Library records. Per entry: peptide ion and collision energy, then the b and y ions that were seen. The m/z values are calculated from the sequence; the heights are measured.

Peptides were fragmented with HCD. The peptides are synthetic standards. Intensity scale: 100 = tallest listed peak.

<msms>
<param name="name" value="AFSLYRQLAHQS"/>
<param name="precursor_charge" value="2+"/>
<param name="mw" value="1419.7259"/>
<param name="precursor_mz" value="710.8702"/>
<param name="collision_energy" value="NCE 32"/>
<peaks>
  <pt productMz="106.050" i="2" label="y1"/>
  <pt productMz="219.113" i="11" label="b2"/>
  <pt productMz="234.108" i="17" label="y2"/>
  <pt productMz="306.145" i="10" label="b3"/>
  <pt productMz="371.167" i="29" label="y3"/>
  <pt productMz="442.204" i="9" label="y4"/>
  <pt productMz="490.272" i="3" label="b8++"/>
  <pt productMz="558.301" i="3" label="y9++"/>
  <pt productMz="594.320" i="34" label="b10++"/>
  <pt productMz="601.817" i="8" label="y10++"/>
  <pt productMz="658.349" i="39" label="b11++"/>
  <pt productMz="675.352" i="4" label="y11++"/>
  <pt productMz="738.393" i="7" label="b6"/>
  <pt productMz="839.448" i="6" label="y7"/>
  <pt productMz="866.452" i="10" label="b7"/>
  <pt productMz="979.536" i="24" label="b8"/>
  <pt productMz="1002.512" i="10" label="y8"/>
  <pt productMz="1050.573" i="100" label="b9"/>
  <pt productMz="1115.596" i="5" label="y9"/>
  <pt productMz="1187.632" i="32" label="b10"/>
  <pt productMz="1202.628" i="11" label="y10"/>
</peaks>
</msms>

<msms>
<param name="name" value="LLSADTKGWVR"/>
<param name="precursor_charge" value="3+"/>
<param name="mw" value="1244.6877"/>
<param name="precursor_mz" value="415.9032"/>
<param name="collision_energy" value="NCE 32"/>
<peaks>
  <pt productMz="175.119" i="24" label="y1"/>
  <pt productMz="227.175" i="11" label="b2"/>
  <pt productMz="274.187" i="7" label="y2"/>
  <pt productMz="314.207" i="1" label="b3"/>
  <pt productMz="323.195" i="11" label="y5++"/>
  <pt productMz="365.211" i="1" label="b7++"/>
  <pt productMz="373.719" i="24" label="y6++"/>
  <pt productMz="431.233" i="18" label="y7++"/>
  <pt productMz="460.267" i="9" label="y3"/>
  <pt productMz="466.751" i="15" label="y8++"/>
  <pt productMz="500.271" i="2" label="b5"/>
  <pt productMz="510.267" i="55" label="y9++"/>
  <pt productMz="517.288" i="100" label="y4"/>
  <pt productMz="566.809" i="12" label="y10++"/>
  <pt productMz="645.383" i="43" label="y5"/>
  <pt productMz="729.414" i="2" label="b7"/>
  <pt productMz="746.431" i="27" label="y6"/>
  <pt productMz="861.458" i="23" label="y7"/>
  <pt productMz="932.495" i="6" label="y8"/>
  <pt productMz="1019.527" i="3" label="y9"/>
</peaks>
</msms>

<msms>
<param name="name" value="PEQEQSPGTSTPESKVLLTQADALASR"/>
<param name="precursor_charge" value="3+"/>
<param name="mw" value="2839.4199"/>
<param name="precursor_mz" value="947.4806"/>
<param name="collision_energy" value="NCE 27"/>
<peaks>
  <pt productMz="175.119" i="10" label="y1"/>
  <pt productMz="227.103" i="27" label="b2"/>
  <pt productMz="262.151" i="4" label="y2"/>
  <pt productMz="333.188" i="9" label="y3"/>
  <pt productMz="355.161" i="42" label="b3"/>
  <pt productMz="446.272" i="5" label="y4"/>
  <pt productMz="484.204" i="30" label="b4"/>
  <pt productMz="517.309" i="27" label="y5"/>
  <pt productMz="523.285" i="4" label="y10++"/>
  <pt productMz="612.262" i="33" label="b5"/>
  <pt productMz="632.336" i="16" label="y6"/>
  <pt productMz="699.294" i="45" label="b6"/>
  <pt productMz="703.373" i="27" label="y7"/>
  <pt productMz="736.925" i="15" label="y14++"/>
  <pt productMz="831.432" i="29" label="y8"/>
  <pt productMz="841.897" i="24" label="b16++"/>
  <pt productMz="849.973" i="21" label="y16++"/>
  <pt productMz="898.439" i="16" label="b17++"/>
  <pt productMz="900.497" i="7" label="y17++"/>
  <pt productMz="932.480" i="74" label="y9"/>
  <pt productMz="944.013" i="7" label="y18++"/>
  <pt productMz="954.416" i="9" label="b9"/>
  <pt productMz="954.981" i="8" label="b18++"/>
  <pt productMz="1041.448" i="6" label="b10"/>
  <pt productMz="1045.564" i="42" label="y10"/>
  <pt productMz="1071.574" i="100" label="y21++"/>
  <pt productMz="1115.090" i="47" label="y22++"/>
  <pt productMz="1142.496" i="10" label="b11"/>
  <pt productMz="1158.648" i="50" label="y11"/>
  <pt productMz="1162.566" i="12" label="b22++"/>
  <pt productMz="1179.119" i="18" label="y23++"/>
  <pt productMz="1243.640" i="15" label="y24++"/>
  <pt productMz="1257.716" i="20" label="y12"/>
  <pt productMz="1307.670" i="8" label="y25++"/>
  <pt productMz="1698.938" i="6" label="y16"/>
</peaks>
</msms>

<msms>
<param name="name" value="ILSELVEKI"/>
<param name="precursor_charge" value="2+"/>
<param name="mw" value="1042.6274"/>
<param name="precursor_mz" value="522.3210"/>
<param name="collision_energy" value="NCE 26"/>
<peaks>
  <pt productMz="132.102" i="2" label="y1"/>
  <pt productMz="227.175" i="33" label="b2"/>
  <pt productMz="260.197" i="7" label="y2"/>
  <pt productMz="314.207" i="3" label="b3"/>
  <pt productMz="389.239" i="6" label="y3"/>
  <pt productMz="409.237" i="1" label="y7++"/>
  <pt productMz="443.250" i="3" label="b4"/>
  <pt productMz="456.774" i="3" label="b8++"/>
  <pt productMz="465.779" i="2" label="y8++"/>
  <pt productMz="488.308" i="6" label="y4"/>
  <pt productMz="556.334" i="2" label="b5"/>
  <pt productMz="601.392" i="7" label="y5"/>
  <pt productMz="655.403" i="2" label="b6"/>
  <pt productMz="730.435" i="6" label="y6"/>
  <pt productMz="784.445" i="3" label="b7"/>
  <pt productMz="817.467" i="100" label="y7"/>
  <pt productMz="912.540" i="3" label="b8"/>
  <pt productMz="930.551" i="21" label="y8"/>
</peaks>
</msms>